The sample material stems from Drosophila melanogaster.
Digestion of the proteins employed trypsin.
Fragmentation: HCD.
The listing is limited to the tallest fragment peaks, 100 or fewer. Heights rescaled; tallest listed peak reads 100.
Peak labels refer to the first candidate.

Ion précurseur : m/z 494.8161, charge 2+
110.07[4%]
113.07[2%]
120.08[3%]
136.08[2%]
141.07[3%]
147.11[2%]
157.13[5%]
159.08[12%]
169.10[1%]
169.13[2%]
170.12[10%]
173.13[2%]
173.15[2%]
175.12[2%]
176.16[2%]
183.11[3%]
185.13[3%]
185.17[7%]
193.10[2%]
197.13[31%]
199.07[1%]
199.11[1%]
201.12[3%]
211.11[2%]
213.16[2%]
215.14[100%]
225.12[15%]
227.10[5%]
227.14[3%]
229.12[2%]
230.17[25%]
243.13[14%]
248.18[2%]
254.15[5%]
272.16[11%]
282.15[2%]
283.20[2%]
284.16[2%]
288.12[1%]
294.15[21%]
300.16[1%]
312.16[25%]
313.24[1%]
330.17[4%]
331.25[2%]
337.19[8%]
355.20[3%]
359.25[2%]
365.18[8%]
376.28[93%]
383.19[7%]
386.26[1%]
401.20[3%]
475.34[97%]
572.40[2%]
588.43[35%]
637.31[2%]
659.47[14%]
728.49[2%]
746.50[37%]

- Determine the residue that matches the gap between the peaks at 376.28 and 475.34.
  The spacing comes out at 99.06. That corresponds to valine (V), residue mass 99.07.

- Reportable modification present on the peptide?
  Yes. Modification list: a TMT 6/10/11-plex tag on K7.

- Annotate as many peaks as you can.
  376.28: y1+ | 475.34: y2+ | 588.43: y3+ | 659.47: y4+ | 746.50: y5+ | 243.13: b2+ | 330.17: b3+ | 401.20: b4+ | 359.25: y1-NH3+ | 728.49: y5-H2O+ | 225.12: b2-H2O+ | 312.16: b3-H2O+ | 383.19: b4-H2O+ | 215.14: a2+ | 141.07: internal SA-H2O | 157.13: internal AL-CO | 159.08: internal SA | 173.13: internal IS-CO | 183.11: internal IS-H2O | 185.13: internal AL | 185.17: internal LV-CO | 201.12: internal IS | 213.16: internal LV | 254.15: internal ISA-H2O | 272.16: internal ISA | 230.17: cleaved tag

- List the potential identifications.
  EISALVK(+229.16)
Confidence: 0.98
Other candidates: none found

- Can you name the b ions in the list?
  b2, b3 and b4.

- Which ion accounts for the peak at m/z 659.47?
  mz=659.47; ion=y4+; description=the last 4 residues (ALVK), charge 1+

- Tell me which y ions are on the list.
  y1, y2, y3, y4 and y5.